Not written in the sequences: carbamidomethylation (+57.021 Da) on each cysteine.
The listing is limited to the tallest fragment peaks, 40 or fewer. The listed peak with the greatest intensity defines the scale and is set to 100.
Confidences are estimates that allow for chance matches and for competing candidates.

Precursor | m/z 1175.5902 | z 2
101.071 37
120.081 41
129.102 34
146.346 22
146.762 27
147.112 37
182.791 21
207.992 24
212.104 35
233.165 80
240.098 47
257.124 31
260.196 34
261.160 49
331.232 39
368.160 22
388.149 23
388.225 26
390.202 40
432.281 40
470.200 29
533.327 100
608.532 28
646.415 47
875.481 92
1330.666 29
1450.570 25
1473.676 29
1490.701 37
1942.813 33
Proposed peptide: FLEQQTLCNNQVNDLTTALK (confidence 99%)
PTMs: only the fixed ones
Mass error: +1.0 ppm
Explained intensity: 66%
Backbone bonds with an ion: 10 of 19
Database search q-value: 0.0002
Protein: Small kinetochore-associated protein (KNSTRN, Q9Y448)
Interpreted peaks:
101.071: imm(Q)
120.081: imm(F)
129.102: y1-18
147.112: y1
233.165: a2
257.124: int(QQ)
260.196: y2
261.160: b2
331.232: y3
390.202: b3
432.281: y4
533.327: y5
646.415: y6
875.481: y8
1473.676: y13-17
1490.701: y13

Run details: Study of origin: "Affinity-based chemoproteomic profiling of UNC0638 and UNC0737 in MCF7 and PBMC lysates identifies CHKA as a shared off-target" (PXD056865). Sample from Homo sapiens. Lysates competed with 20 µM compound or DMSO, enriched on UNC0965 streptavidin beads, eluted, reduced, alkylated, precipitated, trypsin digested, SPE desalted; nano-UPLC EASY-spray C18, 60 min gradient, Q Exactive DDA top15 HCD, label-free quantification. Experimental condition: strain: MCF7; material: whole cell lysate; extract: affinity pull-down on immobilised UNC0965 (biotinylated UNC0638). Proteins were proteolysed with trypsin. Mass spectrometer used: Q Exactive. Where isotope peaks gave a fragment's charge, it was converted to its singly charged m/z.